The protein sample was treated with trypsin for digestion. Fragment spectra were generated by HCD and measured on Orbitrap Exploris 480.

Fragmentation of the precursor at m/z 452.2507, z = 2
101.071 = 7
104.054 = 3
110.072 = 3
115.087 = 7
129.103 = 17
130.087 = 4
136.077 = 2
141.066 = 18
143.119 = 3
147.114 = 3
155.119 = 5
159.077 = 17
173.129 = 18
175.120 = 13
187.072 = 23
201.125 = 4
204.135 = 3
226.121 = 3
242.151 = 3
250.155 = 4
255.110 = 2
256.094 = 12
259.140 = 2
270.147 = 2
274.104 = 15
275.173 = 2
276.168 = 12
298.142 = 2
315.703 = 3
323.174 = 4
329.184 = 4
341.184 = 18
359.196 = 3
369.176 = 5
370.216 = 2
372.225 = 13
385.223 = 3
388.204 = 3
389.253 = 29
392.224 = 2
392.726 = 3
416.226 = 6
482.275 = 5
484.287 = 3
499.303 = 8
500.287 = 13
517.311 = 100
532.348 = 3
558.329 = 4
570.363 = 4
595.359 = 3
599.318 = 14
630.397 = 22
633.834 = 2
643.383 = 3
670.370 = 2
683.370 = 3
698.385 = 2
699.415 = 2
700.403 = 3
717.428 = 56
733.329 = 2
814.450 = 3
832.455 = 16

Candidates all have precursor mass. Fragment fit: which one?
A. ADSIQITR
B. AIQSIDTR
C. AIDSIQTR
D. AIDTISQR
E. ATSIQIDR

Chosen: A (ADSIQITR). The b and y ion matches total 10 for A, 3 for B, 4 for C, 2 for D and 2 for E.

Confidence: confident
Annotated peaks:
y1	175.120
y2	276.168
y3	389.253
y4	517.311
y5	630.397
y5++	315.703
y6	717.428
y7	832.455
b2	187.072
b3	274.104
y2-NH3	259.140
y3-NH3	372.225
y4-H2O	499.303
y4-NH3	500.287
y4-H2O++	250.155
y6-H2O	699.415
y6-NH3	700.403
y7-H2O	814.450
b3-H2O	256.094
b4-H2O	369.176
a2	159.077
internal-SI-CO	173.129
internal-SI	201.125
internal-IQ	242.151
internal-SIQ	329.184
imm. Q	101.071